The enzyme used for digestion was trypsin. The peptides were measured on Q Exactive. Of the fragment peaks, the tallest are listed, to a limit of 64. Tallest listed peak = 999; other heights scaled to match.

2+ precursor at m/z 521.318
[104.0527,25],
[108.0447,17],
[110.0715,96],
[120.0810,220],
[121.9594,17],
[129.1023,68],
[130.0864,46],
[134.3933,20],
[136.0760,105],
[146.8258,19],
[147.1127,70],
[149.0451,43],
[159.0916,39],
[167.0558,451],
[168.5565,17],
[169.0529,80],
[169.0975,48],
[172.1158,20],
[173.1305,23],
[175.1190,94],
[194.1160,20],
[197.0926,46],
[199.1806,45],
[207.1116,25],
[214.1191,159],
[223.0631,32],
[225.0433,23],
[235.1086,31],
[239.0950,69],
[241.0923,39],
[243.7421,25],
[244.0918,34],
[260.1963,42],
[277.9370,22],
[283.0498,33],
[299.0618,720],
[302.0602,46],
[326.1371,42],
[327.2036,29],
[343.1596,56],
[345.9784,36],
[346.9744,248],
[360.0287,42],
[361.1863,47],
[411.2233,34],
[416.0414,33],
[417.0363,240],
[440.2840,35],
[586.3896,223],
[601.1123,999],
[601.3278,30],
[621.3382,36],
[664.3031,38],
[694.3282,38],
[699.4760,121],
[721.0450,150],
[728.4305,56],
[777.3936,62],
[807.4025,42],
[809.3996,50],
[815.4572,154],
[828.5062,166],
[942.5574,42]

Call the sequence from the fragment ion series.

The precursor sits at m/z 521.318 with charge 2+, so the neutral mass is 1040.621 Da.

y series, reading in from the C-terminus, initial value water plus a proton (19.018):
y1 147.1127: +128.0949 = K
y2 260.1963: +113.0836 = L/I
y? 586.3896: +326.1933 = an unassigned stretch
y? 699.4760: +113.0864 = L/I
y? 828.5062: +129.0302 = E
y? 942.5574: +114.0512 = N
Interval from the last y ion to the full peptide (MH+): 99.07 = V

Starting from a proton (1.007), the b series reads from the N-terminus:
b2 214.1191: +213.1118 = a gap that could be G + R, or N + V
b3 343.1596: +129.0405 = E

Partial sequence: VNEL(326.1933 Da)LK. L = Leu or Ile.

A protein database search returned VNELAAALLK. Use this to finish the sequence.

AAAL weighs 326.195, for the gap of 326.1933.
The whole peptide comes to 1040.623 Da, against 1040.621 measured.

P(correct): 99%
Assignments: y1+ = 147.1127 | y2+ = 260.1963 | y6+ = 586.3896 | y7+ = 699.4760 | y8+ = 828.5062 | y9+ = 942.5574 | b2+ = 214.1191 | b3+ = 343.1596 | y1-H2O+ = 129.1023 | y1-NH3+ = 130.0864 | b2-NH3+ = 197.0926 | b3-NH3+ = 326.1371